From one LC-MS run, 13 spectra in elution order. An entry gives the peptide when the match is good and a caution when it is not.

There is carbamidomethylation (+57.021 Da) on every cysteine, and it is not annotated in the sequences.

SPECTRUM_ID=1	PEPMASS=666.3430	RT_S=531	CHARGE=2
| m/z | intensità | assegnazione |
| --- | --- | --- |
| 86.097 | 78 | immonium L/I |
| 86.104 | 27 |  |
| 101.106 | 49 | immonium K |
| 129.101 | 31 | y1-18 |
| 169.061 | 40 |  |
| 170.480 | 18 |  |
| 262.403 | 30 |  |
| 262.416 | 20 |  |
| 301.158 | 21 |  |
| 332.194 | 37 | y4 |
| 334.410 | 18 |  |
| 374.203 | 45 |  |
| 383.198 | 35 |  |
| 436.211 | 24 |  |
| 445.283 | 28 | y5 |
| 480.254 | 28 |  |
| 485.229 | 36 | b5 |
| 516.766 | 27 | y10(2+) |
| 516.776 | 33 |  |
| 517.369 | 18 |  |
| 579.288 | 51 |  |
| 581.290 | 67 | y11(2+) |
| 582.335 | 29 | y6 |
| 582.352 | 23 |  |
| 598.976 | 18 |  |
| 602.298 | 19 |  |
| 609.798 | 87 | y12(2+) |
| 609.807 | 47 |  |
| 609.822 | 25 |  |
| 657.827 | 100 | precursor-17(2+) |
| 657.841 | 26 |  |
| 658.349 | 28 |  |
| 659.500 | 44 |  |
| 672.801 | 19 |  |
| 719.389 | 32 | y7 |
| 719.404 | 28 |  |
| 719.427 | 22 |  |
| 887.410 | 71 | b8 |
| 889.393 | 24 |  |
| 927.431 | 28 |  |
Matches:
1) IGEGQQHHLGGAK (0.99)
Molecular formula: C56H90N20O18 | Bond coverage: 8 of 12 | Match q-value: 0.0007 | Source protein: Fibrinogen gamma chain (FGG, P02679) | Order not shown by the fragments: G4-Q5, G10-K13

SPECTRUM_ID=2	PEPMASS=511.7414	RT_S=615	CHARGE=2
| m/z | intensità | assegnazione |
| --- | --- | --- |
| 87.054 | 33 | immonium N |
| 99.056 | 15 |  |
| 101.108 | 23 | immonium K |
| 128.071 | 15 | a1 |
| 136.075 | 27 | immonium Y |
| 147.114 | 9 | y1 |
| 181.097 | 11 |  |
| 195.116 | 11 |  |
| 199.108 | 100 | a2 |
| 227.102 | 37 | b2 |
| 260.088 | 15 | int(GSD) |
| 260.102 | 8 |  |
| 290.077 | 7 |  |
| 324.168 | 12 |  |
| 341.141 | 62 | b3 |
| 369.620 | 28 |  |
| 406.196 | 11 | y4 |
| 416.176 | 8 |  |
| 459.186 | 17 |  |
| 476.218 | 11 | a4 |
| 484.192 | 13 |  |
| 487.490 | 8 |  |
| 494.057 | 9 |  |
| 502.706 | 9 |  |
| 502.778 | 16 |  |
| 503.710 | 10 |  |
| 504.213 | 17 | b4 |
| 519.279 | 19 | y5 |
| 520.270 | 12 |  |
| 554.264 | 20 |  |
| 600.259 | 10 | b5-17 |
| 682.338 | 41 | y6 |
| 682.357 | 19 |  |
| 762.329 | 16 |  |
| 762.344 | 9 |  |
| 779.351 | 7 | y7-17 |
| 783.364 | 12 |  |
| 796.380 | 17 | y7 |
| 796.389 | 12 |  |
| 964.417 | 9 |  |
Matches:
1) (+26.02)-EANYIGSDK (0.90)
Bond coverage: 5 of 8 | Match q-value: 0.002 | Order not shown by the fragments: E1-A2, G6-D8

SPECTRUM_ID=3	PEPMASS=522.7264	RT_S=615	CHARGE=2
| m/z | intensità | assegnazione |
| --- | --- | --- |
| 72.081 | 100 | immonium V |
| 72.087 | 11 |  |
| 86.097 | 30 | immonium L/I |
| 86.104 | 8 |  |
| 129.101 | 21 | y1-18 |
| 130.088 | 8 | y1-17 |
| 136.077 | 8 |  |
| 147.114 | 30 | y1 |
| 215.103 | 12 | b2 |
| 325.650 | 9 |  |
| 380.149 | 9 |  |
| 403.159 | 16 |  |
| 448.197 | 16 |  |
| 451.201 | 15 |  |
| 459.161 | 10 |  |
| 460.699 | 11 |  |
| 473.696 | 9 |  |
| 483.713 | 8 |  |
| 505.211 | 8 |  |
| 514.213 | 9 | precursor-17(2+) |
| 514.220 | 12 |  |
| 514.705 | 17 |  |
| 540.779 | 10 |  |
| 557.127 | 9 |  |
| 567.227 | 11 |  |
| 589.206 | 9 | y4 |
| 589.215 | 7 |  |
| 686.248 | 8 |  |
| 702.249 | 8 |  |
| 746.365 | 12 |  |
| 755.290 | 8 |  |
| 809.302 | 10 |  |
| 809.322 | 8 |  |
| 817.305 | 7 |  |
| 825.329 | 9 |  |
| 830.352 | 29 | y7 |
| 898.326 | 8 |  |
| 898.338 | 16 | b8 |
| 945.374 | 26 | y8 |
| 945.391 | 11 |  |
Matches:
1) VDGALCMEK plus a sodium ion in place of a proton (+21.982 Da), site not determined (0.90)
Source protein: Hemopexin (HPX, P02790)

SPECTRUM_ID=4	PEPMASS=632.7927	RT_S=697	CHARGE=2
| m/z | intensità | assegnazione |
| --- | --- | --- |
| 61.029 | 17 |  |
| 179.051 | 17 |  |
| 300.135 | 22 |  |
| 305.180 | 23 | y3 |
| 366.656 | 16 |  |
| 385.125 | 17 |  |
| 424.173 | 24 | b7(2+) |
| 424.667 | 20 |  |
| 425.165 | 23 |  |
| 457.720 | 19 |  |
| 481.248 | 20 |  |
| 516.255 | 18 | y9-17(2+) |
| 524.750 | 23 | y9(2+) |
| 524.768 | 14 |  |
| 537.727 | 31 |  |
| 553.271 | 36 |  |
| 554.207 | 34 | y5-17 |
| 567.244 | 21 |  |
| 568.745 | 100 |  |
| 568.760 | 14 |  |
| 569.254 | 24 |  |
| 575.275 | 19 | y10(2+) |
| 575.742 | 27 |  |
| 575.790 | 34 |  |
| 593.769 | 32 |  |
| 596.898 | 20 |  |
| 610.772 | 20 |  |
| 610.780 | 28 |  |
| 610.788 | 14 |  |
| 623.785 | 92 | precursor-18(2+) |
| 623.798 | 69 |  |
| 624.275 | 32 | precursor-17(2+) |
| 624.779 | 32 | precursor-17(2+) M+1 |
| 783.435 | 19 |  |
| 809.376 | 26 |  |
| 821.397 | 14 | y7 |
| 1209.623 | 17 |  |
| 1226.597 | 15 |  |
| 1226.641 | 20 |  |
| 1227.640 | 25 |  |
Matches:
1) DTVQIHDITGK plus a calcium ion in place of two protons (+37.947 Da), site not determined (0.90)
Source protein: Fibrinogen gamma chain (FGG, P02679)

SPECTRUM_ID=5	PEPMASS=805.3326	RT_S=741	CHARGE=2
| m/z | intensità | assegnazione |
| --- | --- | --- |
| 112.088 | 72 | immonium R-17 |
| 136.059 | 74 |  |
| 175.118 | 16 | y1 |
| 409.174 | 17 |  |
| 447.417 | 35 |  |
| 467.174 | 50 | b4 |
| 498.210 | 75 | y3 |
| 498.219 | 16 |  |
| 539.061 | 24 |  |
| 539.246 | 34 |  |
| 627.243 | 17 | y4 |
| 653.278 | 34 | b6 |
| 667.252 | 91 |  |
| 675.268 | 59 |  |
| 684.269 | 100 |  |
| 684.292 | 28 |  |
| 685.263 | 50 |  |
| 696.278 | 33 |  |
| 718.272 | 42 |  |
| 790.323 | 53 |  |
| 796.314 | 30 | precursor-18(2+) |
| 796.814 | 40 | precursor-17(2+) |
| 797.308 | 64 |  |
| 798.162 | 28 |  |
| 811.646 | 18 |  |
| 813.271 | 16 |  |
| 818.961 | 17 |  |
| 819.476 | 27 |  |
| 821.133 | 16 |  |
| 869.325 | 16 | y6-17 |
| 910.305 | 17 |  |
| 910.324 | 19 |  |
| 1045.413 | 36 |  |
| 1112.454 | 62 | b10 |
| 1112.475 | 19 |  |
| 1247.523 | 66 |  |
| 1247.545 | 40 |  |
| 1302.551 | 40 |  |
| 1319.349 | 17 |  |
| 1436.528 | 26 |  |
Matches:
1) LESDVSAQMEYCR plus a sodium ion in place of a proton (+21.982 Da), site not determined (0.40)

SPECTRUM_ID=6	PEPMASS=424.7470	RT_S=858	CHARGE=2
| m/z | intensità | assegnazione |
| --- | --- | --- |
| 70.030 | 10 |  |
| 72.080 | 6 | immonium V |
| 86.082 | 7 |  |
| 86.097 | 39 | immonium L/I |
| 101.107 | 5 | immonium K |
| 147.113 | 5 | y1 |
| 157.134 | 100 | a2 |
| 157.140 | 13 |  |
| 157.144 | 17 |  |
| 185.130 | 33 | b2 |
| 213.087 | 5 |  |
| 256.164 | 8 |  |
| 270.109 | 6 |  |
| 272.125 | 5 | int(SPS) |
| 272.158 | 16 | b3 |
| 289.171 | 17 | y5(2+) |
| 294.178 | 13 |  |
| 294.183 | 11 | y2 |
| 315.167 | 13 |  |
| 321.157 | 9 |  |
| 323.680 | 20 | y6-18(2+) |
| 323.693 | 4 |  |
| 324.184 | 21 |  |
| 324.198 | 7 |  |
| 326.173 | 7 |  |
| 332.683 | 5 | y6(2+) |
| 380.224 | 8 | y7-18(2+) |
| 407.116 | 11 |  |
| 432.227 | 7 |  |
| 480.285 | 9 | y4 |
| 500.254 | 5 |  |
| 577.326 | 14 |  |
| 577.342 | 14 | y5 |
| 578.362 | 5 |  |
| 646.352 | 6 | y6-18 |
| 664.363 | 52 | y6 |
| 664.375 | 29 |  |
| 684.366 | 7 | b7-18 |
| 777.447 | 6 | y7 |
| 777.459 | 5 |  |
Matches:
1) ALSPSVFK (0.98)
Molecular formula: C40H65N9O11 | Bond coverage: 6 of 7 | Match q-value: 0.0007 | Source protein: Plasma protease C1 inhibitor (SERPING1, P05155) | Order not shown by the fragments: S5-V6

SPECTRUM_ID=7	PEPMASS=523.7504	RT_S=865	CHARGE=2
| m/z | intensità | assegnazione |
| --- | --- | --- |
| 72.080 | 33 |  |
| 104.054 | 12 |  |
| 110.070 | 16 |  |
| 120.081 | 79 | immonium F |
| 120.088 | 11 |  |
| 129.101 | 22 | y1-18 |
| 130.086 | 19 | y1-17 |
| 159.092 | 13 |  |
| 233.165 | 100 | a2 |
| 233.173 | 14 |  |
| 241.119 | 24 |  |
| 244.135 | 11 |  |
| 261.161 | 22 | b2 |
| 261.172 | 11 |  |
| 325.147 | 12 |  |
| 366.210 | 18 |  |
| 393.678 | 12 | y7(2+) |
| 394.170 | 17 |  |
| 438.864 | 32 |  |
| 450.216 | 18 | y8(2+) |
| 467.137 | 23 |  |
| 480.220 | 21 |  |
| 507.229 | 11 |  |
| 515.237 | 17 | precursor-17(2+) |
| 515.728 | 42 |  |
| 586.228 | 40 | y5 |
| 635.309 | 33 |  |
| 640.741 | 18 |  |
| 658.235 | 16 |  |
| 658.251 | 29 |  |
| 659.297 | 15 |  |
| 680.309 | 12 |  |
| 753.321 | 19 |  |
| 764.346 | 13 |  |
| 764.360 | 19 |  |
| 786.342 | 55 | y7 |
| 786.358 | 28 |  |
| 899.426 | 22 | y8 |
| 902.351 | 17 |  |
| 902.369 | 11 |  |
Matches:
1) FISLGEACK plus a sodium ion in place of a proton (+21.982 Da), site not determined (0.40)

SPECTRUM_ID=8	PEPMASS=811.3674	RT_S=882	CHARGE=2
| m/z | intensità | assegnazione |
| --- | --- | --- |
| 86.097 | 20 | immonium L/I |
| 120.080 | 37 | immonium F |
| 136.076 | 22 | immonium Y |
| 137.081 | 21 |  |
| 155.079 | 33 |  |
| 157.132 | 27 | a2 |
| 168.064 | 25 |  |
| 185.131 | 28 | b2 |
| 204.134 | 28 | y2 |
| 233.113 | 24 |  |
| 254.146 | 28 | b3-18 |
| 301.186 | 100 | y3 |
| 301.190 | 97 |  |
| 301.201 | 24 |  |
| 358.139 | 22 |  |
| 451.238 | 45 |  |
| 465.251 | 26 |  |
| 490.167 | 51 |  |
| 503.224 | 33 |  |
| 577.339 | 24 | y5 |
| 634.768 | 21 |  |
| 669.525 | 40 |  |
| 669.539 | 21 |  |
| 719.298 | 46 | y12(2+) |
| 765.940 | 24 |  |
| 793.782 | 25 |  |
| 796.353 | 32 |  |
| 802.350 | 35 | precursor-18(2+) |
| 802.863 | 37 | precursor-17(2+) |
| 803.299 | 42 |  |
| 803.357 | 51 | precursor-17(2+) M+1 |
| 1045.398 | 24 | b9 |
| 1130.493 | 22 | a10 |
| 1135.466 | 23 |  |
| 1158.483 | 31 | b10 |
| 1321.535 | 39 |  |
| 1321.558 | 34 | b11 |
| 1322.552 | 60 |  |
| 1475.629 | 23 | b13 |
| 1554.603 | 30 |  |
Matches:
1) IASFSQNCDIYPGK and a sodium ion in place of a proton (+21.982 Da), position not fixed by the fragments (0.35)

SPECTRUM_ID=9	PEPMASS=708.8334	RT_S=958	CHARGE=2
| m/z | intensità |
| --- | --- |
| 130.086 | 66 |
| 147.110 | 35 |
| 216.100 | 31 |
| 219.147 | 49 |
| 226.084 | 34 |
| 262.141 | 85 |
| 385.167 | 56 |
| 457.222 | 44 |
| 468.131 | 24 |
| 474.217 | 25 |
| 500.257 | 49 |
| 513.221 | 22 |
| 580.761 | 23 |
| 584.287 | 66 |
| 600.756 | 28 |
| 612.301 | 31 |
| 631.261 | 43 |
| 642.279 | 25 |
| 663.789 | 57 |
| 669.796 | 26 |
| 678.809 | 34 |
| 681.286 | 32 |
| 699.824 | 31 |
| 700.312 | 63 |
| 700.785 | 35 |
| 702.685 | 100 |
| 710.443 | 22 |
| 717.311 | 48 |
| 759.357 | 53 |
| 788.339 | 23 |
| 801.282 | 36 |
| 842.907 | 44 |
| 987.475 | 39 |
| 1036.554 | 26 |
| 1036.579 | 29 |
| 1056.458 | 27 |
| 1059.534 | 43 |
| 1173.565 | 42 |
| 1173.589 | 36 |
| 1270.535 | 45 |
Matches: no peptide assigned

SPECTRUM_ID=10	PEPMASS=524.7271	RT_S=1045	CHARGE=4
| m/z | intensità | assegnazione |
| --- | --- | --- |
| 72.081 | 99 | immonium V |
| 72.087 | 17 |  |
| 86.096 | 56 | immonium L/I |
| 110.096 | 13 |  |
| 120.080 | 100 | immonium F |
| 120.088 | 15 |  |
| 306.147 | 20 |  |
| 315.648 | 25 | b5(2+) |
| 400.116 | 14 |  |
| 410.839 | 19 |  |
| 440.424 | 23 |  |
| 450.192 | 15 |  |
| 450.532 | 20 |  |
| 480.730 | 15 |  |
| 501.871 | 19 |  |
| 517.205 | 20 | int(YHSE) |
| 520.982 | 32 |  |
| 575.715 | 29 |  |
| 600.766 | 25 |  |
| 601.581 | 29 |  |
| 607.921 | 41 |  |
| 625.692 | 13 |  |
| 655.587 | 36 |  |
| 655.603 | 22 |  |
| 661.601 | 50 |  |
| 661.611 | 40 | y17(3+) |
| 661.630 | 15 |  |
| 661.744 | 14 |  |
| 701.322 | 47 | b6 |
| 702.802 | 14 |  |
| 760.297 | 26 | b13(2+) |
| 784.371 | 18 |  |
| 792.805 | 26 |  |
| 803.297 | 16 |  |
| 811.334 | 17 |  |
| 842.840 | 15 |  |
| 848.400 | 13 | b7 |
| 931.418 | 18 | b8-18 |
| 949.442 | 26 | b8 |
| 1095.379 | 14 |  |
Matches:
1) LYHSEAFTVNFGDTEEAK plus a calcium ion in place of two protons (+37.947 Da), site not determined (0.25)

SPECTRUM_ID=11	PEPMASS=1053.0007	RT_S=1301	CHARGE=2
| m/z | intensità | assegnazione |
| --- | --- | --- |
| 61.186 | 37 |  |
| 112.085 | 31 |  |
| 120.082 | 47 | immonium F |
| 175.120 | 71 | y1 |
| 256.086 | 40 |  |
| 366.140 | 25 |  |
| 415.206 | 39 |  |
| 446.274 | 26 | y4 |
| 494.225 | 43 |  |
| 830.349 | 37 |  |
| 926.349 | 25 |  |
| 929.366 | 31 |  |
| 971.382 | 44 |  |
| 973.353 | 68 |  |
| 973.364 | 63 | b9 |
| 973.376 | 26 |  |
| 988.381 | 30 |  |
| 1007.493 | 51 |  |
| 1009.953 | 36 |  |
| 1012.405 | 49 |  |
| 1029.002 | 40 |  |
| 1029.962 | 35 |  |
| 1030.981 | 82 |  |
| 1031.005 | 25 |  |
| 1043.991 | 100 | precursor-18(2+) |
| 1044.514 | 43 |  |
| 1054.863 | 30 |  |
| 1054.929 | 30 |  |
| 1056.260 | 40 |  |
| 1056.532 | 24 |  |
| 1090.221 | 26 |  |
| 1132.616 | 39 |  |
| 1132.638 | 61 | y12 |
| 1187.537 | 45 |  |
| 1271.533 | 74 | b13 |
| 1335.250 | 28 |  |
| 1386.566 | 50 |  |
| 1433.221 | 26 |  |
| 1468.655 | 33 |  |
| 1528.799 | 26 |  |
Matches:
1) AGAFCLSEDAGLGISSTASLR with a sodium ion in place of a proton (+21.982 Da); the site is not settled (0.30)

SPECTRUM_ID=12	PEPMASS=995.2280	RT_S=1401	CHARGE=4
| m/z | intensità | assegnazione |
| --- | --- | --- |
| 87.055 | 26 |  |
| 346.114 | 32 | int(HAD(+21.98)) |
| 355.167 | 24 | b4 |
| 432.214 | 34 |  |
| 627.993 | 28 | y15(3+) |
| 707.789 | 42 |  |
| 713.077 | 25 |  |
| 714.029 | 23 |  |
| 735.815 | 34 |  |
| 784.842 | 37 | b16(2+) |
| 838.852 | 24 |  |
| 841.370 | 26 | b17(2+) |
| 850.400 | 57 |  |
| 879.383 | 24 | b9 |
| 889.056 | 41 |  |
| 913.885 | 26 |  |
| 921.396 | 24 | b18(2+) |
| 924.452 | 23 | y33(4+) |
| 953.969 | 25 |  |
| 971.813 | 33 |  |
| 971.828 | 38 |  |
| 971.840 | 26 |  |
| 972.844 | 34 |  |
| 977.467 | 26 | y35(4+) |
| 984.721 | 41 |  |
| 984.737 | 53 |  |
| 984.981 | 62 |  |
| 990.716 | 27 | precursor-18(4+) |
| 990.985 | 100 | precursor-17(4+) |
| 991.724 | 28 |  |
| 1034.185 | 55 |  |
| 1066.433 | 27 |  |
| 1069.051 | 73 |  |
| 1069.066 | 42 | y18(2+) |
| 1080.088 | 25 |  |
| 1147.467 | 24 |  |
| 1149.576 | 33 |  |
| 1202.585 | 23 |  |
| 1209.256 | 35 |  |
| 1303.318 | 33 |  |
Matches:
1) APDAGGCLHADPDLGVLCPTGCQLQEALLQQERPIR plus a sodium ion in place of a proton (+21.982 Da), site not determined (0.40)

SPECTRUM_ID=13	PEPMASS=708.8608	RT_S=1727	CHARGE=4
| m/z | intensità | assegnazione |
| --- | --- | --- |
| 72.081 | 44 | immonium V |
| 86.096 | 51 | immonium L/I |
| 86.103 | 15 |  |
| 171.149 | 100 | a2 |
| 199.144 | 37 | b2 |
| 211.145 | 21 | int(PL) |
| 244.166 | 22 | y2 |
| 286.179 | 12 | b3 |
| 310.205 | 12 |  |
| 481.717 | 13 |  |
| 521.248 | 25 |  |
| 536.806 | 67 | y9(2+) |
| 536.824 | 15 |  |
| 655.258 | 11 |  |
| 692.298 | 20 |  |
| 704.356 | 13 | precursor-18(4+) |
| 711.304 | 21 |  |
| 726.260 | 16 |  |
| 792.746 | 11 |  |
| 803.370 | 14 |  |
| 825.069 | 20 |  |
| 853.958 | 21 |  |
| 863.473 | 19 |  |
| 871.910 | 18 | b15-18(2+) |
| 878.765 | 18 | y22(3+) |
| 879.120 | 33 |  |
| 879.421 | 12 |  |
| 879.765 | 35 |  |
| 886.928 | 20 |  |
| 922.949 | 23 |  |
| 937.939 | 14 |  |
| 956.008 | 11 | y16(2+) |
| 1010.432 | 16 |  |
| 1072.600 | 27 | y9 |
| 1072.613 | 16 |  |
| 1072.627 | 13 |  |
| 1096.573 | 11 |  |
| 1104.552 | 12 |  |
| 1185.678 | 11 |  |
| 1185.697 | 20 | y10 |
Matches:
1) VVSMDENFHPLNELIPLVYIQDPK with a sodium ion in place of a proton (+21.982 Da); the site is not settled (0.40)

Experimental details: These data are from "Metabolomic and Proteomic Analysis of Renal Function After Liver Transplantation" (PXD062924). Species of origin: Homo sapiens. Serum digested with EasyPep kit; pooled serum depleted of HSA/immunoglobulin; reversed-phase AdvanceBio peptide mapping column, 0.1% formic acid/acetonitrile 51 min gradient; Agilent Q-TOF 6546, positive ESI, iterative MS/MS on pooled sample. Conditions of this sample: run type: pooled QC; method: iterative MS/MS, 4 µl injection, HSA/immunoglobulin depleted. enzyme=trypsin. For these spectra the fragmentation method was CID.